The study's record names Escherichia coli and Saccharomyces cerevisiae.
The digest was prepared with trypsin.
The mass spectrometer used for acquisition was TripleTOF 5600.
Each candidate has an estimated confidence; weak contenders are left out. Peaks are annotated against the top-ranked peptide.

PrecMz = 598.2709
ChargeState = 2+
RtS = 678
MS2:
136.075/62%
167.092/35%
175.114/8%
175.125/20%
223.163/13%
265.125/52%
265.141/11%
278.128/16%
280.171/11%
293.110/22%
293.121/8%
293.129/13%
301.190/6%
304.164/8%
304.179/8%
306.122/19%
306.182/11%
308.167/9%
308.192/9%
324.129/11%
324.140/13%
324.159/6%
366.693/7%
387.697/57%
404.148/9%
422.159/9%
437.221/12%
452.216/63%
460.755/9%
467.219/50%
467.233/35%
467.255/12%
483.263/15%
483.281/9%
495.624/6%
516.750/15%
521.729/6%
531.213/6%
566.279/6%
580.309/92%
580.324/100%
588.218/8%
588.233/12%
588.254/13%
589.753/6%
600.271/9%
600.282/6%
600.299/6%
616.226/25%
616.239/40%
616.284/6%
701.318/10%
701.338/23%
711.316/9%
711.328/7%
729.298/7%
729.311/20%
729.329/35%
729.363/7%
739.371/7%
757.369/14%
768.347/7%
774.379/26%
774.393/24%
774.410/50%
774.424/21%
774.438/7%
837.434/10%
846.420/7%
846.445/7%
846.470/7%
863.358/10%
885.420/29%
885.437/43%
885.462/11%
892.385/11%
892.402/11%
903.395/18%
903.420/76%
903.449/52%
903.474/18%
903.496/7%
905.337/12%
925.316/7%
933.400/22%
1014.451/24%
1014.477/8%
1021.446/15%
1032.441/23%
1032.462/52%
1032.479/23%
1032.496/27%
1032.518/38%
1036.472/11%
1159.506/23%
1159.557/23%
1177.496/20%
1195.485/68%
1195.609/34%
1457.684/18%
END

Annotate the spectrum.
- 304.16: y(2)
- 467.22: y(3)
- 580.31: y(4)
- 774.39: y(5)
- 387.70: y(5)++
- 903.42: y(6)
- 452.22: y(6)++
- 1032.48: y(7)
- 516.75: y(7)++
- 293.11: b(2)
- 422.16: b(3)
- 616.24: b(4)
- 729.33: b(5)
- 892.39: b(6)
- 1021.45: b(7)
- 757.37: y(5)-NH3
- 885.42: y(6)-H2O
- 1014.45: y(7)-H2O
- 404.15: b(3)-H2O
- 711.32: b(5)-H2O
- 589.75: prec-NH3++
- 600.28: int(EH(+57.02)LY)
- 136.08: Y immonium

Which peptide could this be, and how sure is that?
YEEH(+57.02)LYER, 0.90